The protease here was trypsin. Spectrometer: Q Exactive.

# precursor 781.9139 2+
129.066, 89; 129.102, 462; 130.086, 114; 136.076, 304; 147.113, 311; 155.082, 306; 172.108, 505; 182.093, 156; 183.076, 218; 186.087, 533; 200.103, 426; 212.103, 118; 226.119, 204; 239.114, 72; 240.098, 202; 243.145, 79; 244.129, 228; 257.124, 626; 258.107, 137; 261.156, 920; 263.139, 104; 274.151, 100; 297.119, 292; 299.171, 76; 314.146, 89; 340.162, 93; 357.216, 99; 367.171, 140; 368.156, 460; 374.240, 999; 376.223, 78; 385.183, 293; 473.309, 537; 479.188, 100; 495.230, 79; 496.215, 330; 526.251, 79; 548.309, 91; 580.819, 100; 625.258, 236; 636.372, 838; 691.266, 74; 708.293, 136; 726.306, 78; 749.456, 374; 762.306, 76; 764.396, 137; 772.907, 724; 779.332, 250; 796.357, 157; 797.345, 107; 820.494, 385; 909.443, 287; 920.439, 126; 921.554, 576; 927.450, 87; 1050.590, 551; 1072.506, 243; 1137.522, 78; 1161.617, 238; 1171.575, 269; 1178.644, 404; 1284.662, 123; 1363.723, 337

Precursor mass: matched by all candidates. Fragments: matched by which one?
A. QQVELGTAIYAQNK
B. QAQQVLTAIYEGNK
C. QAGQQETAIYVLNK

Option C: QAGQQETAIYVLNK. Matched fragment ions of the b and y series: 3 for A, 4 for B and 14 for C.

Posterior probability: 0.99
Fragment matches: 129.066 is int AG; 129.102 is y1-18; 130.086 is y1-17; 136.076 is immonium Y; 147.113 is y1; 172.108 is a2; 182.093 is b2-18; 183.076 is b2-17; 186.087 is int GQ; 200.103 is b2; 239.114 is b3-18; 240.098 is b3-17; 243.145 is y2-18; 244.129 is y2-17; 257.124 is b3; 258.107 is int QE; 261.156 is y2; 263.139 is int YV; 314.146 is int GQQ; 357.216 is y3-17; 367.171 is b4-18; 368.156 is b4-17; 374.240 is y3; 376.223 is int IYV; 385.183 is b4; 473.309 is y4; 495.230 is b5-18; 496.215 is b5-17; 580.819 is y10-18^2+; 625.258 is b6-17; 636.372 is y5; 726.306 is b7-17; 749.456 is y6; 772.907 is p-18^2+; 796.357 is b8-18; 797.345 is b8-17; 820.494 is y7; 909.443 is b9-18; 927.450 is b9; 1050.590 is y9; 1072.506 is b10-18; 1161.617 is y10-17; 1171.575 is b11-18; 1178.644 is y10; 1284.662 is b12-18; 1363.723 is y12